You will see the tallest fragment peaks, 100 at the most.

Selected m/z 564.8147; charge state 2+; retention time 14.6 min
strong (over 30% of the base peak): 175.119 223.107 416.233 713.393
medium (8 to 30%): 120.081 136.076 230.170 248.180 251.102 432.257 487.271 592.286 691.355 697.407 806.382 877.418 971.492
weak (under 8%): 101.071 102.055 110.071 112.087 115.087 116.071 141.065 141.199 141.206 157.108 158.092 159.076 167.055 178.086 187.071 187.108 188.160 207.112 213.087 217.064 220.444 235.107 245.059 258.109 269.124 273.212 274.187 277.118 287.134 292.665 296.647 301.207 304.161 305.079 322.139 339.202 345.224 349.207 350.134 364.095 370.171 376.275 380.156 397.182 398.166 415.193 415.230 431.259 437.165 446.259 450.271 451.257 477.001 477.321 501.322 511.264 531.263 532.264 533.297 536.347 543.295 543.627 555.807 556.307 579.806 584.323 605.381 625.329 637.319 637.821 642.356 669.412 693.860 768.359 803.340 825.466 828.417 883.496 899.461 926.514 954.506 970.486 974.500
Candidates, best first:
#1 [TMT6plex]-ADAPLQER (confidence 0.99)
Precursor error: +0.9 ppm | Bond coverage: 7 of 7 | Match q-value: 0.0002
Ion assignments: {"y1 +R": 175.119, "y2 +E": 304.161, "y5 +PLQ": 642.356, "y6 +A": 713.393, "y7 +D": 828.417, "b1 +[TMT6plex]-A": 301.207, "b2 +D": 416.233, "b3 +A": 487.271, "b4 +P": 584.323, "b5 +L": 697.407, "b6 +Q": 825.466, "b7 +E": 954.506, "y1-18": 157.108, "y1-17": 158.092, "y2-17": 287.134, "y3-17": 415.193, "y5-17": 625.329, "a1": 273.212, "a5": 669.412, "a7": 926.514, "parent-18^2": 555.807, "PLQ internal": 339.202, "imm Q": 101.071, "imm E": 102.055, "imm R-17": 112.087, "tag ion": 230.170, "parent-18^2 isotope": 556.307}

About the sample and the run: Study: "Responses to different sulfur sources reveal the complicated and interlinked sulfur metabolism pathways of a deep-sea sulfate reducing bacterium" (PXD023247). The sample under study is from Oceanidesulfovibrio marinus. Proteins were digested with trypsin. How were the spectra acquired? On Q Exactive Plus, using HCD.